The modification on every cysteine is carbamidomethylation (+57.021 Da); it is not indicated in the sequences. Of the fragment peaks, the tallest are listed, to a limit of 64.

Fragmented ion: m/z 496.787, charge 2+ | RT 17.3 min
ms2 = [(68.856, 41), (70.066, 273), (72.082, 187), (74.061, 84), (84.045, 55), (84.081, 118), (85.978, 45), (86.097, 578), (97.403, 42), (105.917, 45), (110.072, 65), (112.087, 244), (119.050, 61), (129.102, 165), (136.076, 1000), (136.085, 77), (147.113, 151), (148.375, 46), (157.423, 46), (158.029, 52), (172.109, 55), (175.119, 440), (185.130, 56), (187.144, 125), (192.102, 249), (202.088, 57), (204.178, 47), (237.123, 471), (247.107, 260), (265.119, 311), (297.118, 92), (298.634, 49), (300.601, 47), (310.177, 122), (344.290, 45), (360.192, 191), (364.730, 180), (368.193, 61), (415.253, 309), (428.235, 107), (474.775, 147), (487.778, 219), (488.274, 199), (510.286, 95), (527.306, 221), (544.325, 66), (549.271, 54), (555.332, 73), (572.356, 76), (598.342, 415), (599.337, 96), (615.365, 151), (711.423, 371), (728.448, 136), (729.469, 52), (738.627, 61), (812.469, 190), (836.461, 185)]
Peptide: YTLAVNRR
Probability correct: 98%
Formula: C43H73N15O12 | Matched intensity: 67% | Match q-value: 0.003 | Protein match: Single-stranded DNA-binding protein (ANACAC_02159, B0MFR0) | Species: Anaerostipes caccae | Neutral mass: 991.559 Da | Residues whose order the peaks leave open: V5-R7
Fragment assignments: 72.082 [imm V] | 74.061 [imm T] | 86.097 [imm L/I] | 112.087 [imm R-NH3] | 136.076 [imm Y] | 175.119 [y1] | 237.123 [a2] | 247.107 [b2-H2O] | 265.119 [b2] | 360.192 [b3-H2O] | 364.730 [y6^2] | 415.253 [y7^2] | 428.235 [y3-NH3] | 487.778 [precursor-H2O^2] | 488.274 [precursor-NH3^2] | 527.306 [y4-NH3] | 544.325 [y4] | 598.342 [y5-NH3] | 615.365 [y5] | 711.423 [y6-NH3] | 728.448 [y6] | 812.469 [y7-NH3]

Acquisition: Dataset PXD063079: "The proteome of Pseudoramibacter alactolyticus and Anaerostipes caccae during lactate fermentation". The study covers Anaerostipes caccae and Pseudoramibacter alactolyticus. Peptides were generated by digestion with trypsin. MS2 spectra: HCD, acquired on Q Exactive.